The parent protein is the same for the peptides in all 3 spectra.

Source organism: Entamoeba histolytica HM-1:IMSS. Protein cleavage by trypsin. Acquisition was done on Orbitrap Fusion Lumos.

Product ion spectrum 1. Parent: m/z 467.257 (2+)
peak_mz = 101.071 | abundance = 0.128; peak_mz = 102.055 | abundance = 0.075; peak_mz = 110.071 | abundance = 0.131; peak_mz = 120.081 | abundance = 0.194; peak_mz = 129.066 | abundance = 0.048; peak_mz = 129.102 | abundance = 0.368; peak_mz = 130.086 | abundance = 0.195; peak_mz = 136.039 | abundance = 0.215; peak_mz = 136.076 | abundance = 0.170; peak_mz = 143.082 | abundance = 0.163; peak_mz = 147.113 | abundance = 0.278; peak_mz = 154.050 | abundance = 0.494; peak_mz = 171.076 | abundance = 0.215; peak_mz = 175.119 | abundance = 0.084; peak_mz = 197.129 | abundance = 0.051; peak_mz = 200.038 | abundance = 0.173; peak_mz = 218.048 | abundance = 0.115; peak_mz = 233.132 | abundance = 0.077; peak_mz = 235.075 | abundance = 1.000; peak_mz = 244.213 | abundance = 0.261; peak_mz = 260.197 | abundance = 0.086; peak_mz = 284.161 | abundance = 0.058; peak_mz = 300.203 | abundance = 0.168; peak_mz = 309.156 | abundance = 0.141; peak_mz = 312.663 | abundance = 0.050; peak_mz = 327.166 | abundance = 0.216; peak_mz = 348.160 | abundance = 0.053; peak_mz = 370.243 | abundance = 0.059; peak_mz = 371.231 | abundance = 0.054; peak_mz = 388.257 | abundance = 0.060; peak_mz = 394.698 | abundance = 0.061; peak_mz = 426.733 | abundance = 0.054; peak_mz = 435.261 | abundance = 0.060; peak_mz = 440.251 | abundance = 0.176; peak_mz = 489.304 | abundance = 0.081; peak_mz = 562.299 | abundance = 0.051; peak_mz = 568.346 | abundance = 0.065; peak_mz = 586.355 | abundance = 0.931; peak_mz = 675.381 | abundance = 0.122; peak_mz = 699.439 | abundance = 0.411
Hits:
  SM(ox)IPTQLK - 99%
Annotation:
101.071,Q immonium
129.102,y1-18
130.086,y1-17
147.113,y1
171.076,b2-64
235.075,b2
260.197,y2
284.161,b3-64
309.156,int PTQ-18
327.166,int PTQ
348.160,b3
370.243,y3-18
371.231,y3-17
388.257,y3
435.261,parent-64^2
440.251,int IPTQ
489.304,y4
568.346,y5-18
586.355,y5
699.439,y6

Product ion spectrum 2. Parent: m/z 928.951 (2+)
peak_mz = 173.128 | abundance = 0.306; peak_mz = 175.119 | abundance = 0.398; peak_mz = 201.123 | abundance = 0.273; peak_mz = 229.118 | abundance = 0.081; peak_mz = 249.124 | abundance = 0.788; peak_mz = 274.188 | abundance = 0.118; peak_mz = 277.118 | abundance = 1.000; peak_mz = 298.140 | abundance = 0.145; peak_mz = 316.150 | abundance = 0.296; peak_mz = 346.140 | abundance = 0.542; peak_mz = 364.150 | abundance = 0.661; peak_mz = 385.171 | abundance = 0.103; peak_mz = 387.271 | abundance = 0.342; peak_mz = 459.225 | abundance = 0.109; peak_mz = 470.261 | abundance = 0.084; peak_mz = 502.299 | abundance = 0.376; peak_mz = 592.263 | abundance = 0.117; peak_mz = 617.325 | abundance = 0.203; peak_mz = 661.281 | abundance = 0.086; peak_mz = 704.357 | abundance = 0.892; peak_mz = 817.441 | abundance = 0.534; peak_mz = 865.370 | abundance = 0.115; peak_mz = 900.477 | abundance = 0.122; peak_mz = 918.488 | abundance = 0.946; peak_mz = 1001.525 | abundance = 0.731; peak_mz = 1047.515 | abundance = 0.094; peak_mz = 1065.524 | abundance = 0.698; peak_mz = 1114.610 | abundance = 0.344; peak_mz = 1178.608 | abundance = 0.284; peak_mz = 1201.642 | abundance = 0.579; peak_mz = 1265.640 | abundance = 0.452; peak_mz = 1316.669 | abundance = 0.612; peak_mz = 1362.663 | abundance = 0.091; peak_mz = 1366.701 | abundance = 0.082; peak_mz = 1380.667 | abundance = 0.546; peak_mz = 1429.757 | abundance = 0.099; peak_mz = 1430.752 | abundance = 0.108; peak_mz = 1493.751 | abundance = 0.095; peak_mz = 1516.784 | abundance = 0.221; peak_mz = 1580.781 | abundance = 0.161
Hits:
  FESLDSLM(ox)TLSDDLVR - 99%
Annotation:
173.128,int SL-28
175.119,y1
201.123,int SL
229.118,int LD
249.124,a2
274.188,y2
277.118,b2
298.140,int SLD-18
316.150,int SLD
346.140,b3-18
364.150,b3
387.271,y3
459.225,b4-18
502.299,y4
592.263,b5
617.325,y5
661.281,b6-18
704.357,y6
817.441,y7
900.477,y8-18
918.488,y8
1001.525,y9-64
1047.515,y9-18
1065.524,y9
1114.610,y10-64
1178.608,y10
1201.642,y11-64
1265.640,y11
1316.669,y12-64
1362.663,y12-18
1380.667,y12
1429.757,y13-64
1430.752,y13-64 iso1
1493.751,y13
1516.784,y14-64
1580.781,y14

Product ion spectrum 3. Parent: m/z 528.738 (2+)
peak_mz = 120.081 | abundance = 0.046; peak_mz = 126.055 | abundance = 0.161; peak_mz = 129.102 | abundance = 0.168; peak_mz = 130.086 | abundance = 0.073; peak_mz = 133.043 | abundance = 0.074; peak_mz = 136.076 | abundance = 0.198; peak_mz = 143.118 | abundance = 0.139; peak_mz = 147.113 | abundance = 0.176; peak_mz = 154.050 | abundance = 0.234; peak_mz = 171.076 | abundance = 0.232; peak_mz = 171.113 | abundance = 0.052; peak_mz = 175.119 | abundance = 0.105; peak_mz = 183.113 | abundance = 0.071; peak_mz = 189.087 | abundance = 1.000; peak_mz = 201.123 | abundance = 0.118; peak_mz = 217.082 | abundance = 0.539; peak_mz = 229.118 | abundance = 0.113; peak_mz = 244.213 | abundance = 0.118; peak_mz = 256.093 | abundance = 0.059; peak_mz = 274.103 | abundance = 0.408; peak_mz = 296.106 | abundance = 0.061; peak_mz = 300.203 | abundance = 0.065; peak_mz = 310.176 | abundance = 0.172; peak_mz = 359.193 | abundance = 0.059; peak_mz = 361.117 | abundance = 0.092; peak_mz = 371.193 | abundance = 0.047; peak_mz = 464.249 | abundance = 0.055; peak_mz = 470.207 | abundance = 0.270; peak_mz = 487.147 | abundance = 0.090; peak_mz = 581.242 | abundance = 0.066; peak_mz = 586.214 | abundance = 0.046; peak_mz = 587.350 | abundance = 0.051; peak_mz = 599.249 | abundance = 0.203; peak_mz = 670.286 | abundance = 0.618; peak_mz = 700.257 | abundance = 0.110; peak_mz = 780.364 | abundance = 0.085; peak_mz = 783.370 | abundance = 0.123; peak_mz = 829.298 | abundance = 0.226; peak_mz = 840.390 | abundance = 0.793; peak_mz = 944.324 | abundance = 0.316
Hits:
  SEGLAEC(cam)YK - 99%
Annotation:
129.102,y1-18
130.086,y1-17
133.043,C(cam) immonium
136.076,Y immonium
143.118,int GL-28
147.113,y1
171.113,int GL
189.087,a2
217.082,b2
256.093,b3-18
274.103,b3
310.176,y2
361.117,int AEC(cam)
371.193,int EGLA
470.207,y3
581.242,y4-18
599.249,y4
670.286,y5
783.370,y6
840.390,y7

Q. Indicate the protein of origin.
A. V-type proton ATPase subunit C (EHI_092600, C4LV20).

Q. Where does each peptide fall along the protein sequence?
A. SEGLAECYK (31-39), SMIPTQLK (40-47), FESLDSLMTLSDDLVR (48-63).

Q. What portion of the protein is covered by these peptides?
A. 33 of 378 residues (9%).